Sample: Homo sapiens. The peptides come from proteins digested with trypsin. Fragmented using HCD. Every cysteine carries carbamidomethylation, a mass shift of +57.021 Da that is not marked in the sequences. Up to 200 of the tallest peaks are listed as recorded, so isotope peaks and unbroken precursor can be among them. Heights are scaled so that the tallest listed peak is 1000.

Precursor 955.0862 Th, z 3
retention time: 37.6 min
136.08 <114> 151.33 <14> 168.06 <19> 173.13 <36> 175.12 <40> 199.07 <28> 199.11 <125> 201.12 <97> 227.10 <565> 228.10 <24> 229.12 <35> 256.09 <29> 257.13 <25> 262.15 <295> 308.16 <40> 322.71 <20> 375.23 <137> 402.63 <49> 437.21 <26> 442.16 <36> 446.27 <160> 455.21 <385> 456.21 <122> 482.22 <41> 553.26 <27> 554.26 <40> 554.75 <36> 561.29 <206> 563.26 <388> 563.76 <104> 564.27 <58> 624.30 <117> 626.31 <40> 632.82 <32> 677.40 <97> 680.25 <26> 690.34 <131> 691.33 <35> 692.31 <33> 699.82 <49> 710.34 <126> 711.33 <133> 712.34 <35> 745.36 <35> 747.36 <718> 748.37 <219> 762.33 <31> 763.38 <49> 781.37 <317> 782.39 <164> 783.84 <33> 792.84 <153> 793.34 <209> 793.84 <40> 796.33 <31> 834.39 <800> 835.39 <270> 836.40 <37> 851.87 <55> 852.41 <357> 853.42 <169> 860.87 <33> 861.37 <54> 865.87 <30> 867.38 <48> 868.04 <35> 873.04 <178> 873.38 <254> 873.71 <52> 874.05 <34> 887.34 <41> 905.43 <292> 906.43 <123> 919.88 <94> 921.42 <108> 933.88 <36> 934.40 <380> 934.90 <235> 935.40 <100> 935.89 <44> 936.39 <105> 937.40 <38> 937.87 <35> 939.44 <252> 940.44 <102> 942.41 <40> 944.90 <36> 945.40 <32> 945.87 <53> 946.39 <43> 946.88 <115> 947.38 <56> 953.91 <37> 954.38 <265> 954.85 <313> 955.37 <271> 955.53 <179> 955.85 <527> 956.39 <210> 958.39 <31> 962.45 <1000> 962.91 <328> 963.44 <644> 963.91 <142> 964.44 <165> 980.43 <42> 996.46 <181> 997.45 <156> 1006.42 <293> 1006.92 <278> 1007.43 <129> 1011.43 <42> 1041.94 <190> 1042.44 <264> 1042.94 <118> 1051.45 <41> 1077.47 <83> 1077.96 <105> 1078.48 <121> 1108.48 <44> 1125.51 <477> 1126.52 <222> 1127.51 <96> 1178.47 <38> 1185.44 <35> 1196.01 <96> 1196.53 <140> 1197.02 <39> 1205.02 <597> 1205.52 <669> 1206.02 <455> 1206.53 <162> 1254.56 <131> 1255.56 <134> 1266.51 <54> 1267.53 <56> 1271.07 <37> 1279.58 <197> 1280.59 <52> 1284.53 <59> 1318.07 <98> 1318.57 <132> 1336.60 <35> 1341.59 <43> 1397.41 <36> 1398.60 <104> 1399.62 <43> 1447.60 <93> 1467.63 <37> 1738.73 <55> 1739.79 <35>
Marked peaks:
| m/z | ion |
|---|---|
| 175.12 | y1 |
| 262.15 | y2 |
| 375.23 | y3 |
| 446.27 | y4 |
| 561.29 | y5 |
| 690.34 | y6 |
| 747.36 | y7 |
| 834.39 | y8 |
| 905.43 | y9 |
| 962.45 | y10 |
| 1125.51 | y11 |
| 563.26 | y11(2+) |
| 1254.56 | y12 |
| 1341.59 | y13 |
| 1398.60 | y14 |
| 699.82 | y14(2+) |
| 792.84 | y16(2+) |
| 934.40 | y19(2+) |
| 962.91 | y20(2+) |
| 1006.42 | y21(2+) |
| 1041.94 | y22(2+) |
| 1077.47 | y23(2+) |
| 1205.02 | y26(2+) |
| 1318.07 | y28(2+) |
| 229.12 | b2 |
| 455.21 | b4 |
| 710.34 | b7 |
| 781.37 | b8 |
| 852.41 | b9 |
| 939.44 | b10 |
| 996.46 | b11 |
| 1279.58 | b14 |
| 1336.60 | b15 |
| 1738.73 | b19 |
| 1108.48 | y11-17 |
| 554.26 | y11-18(2+) |
| 554.75 | y11-17(2+) |
| 783.84 | y16-18(2+) |
| 1196.01 | y26-18(2+) |
| 308.16 | b3-18 |
| 437.21 | b4-18 |
| 692.31 | b7-18 |
| 921.42 | b10-18 |
| 201.12 | a2 |
| 199.11 | int PE-28 |
| 227.10 | int PE |
| 482.22 | int PEPGT |
| 553.26 | int PEPGTA |
| 136.08 | immonium Y |
| 228.10 | int PE iso1 |
| 456.21 | b4 iso1 |
| 563.76 | y11(2+) iso1 |
| 748.37 | y7 iso1 |
| 793.34 | y16(2+) iso1 |
| 793.84 | y16(2+) iso2 |
| 835.39 | y8 iso1 |
| 853.42 | b9 iso1 |
| 906.43 | y9 iso1 |
| 934.90 | y19(2+) iso1 |
| 935.40 | y19(2+) iso2 |
| 940.44 | b10 iso1 |
| 1006.92 | y21(2+) iso1 |
| 1007.43 | y21(2+) iso2 |
| 1042.44 | y22(2+) iso1 |
| 1042.94 | y22(2+) iso2 |
| 1077.96 | y23(2+) iso1 |
| 1126.52 | y11 iso1 |
| 1205.52 | y26(2+) iso1 |
| 1206.02 | y26(2+) iso2 |
| 1206.53 | y26(2+) iso3 |
| 1255.56 | y12 iso1 |
| 1318.57 | y28(2+) iso1 |
| 1399.62 | y14 iso1 |
Sequences that fit:
* EVPEPGTAASGPGEGEGSEYGASGEDALSR (0.99)
Modified residues: none
Calculated mass: 2862.2428 Da
Protein match: Activating molecule in BECN1-regulated autophagy protein 1 (AMBRA1, Q9C0C7)
Protein positions: 1121-1150
Observed mass: 2862.237 Da
Stretches of unproven order: E1-V2, P3-E4, P5-T7, P12-E14